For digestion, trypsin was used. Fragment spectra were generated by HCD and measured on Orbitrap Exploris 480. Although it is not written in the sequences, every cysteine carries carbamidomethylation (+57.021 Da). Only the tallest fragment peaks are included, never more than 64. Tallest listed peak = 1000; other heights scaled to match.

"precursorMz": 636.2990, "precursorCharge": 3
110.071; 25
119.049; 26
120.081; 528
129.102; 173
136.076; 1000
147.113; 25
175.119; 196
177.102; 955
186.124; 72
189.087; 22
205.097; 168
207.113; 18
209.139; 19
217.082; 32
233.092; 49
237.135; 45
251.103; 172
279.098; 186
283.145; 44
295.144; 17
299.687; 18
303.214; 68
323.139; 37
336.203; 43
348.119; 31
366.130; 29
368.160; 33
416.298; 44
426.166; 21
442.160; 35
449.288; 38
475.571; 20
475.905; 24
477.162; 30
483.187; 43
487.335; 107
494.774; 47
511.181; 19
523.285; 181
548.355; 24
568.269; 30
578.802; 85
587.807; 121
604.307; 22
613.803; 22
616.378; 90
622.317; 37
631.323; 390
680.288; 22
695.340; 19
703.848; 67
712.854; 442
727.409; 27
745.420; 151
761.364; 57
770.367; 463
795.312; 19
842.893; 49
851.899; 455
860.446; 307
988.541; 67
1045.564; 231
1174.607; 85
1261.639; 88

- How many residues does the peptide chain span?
  16 residues in total.

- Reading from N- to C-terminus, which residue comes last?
  That is arginine (R).

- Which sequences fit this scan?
  GFYDYSEGKDEEAIKR [firm, 99%]

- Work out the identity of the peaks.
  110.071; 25 ?
119.049; 26 ?
120.081; 528 imm F
129.102; 173 ?
136.076; 1000 imm Y
147.113; 25 ?
175.119; 196 y1
177.102; 955 a2
186.124; 72 internal-GK
189.087; 22 internal-SE-CO
205.097; 168 b2
207.113; 18 ?
209.139; 19 ?
217.082; 32 internal-SE
233.092; 49 internal-YS-H2O
237.135; 45 ?
251.103; 172 internal-YS
279.098; 186 internal-YD
283.145; 44 ?
295.144; 17 ?
299.687; 18 y5-H2O^2
303.214; 68 y2
323.139; 37 ?
336.203; 43 ?
348.119; 31 internal-DYS-H2O
366.130; 29 internal-DYS
368.160; 33 b3
416.298; 44 y3
426.166; 21 internal-FYD
442.160; 35 internal-YDY
449.288; 38 ?
475.571; 20 ?
475.905; 24 ?
477.162; 30 ?
483.187; 43 b4
487.335; 107 y4
494.774; 47 y8^2
511.181; 19 ?
523.285; 181 y9^2
548.355; 24 ?
568.269; 30 y14^3
578.802; 85 y10-H2O^2
587.807; 121 y10^2
604.307; 22 ?
613.803; 22 ?
616.378; 90 y5
622.317; 37 y11-H2O^2
631.323; 390 y11^2
680.288; 22 ?
695.340; 19 ?
703.848; 67 y12-H2O^2
712.854; 442 y12^2
727.409; 27 y6-H2O
745.420; 151 y6
761.364; 57 y13-H2O^2
770.367; 463 y13^2
795.312; 19 ?
842.893; 49 y14-H2O^2
851.899; 455 y14^2
860.446; 307 y7
988.541; 67 y8
1045.564; 231 y9
1174.607; 85 y10
1261.639; 88 y11